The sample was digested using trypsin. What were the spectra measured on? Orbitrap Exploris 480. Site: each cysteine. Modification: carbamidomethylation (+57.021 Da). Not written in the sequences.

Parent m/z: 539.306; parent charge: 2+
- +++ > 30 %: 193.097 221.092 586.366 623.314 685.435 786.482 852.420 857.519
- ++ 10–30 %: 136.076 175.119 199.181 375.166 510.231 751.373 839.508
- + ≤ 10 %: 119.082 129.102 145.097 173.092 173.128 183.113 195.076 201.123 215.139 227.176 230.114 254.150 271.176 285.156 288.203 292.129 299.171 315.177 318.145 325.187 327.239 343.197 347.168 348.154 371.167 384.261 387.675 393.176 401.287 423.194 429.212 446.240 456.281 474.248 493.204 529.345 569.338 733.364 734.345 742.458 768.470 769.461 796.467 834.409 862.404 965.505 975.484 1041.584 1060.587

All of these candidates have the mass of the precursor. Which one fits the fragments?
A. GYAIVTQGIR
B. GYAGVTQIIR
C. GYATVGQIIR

Answer: C

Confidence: confident, 99%
Peaks accounted for:
mz,ion
175.119,y1
288.203,y2
401.287,y3
529.345,y4
586.366,y5
685.435,y6
786.482,y7
857.519,y8
221.092,b2
292.129,b3
393.176,b4
271.176,y2-NH3
384.261,y3-NH3
569.338,y5-NH3
768.470,y7-H2O
769.461,y7-NH3
839.508,y8-H2O
375.166,b4-H2O
193.097,a2
145.097,int(AT-CO)
173.092,int(AT)
173.128,int(TV-CO)
183.113,int(TV-H2O)
201.123,int(TV)
285.156,int(VGQ)
299.171,int(GQI)
136.076,Imm-Y
Probably mixed in: LLTQLYGDR, charge 2, m/z 539.80; its peaks: b2 227.176, y3 347.168, b4 456.281, y4 510.231, y5 623.314, y6 751.373, y7 852.420, y8 965.505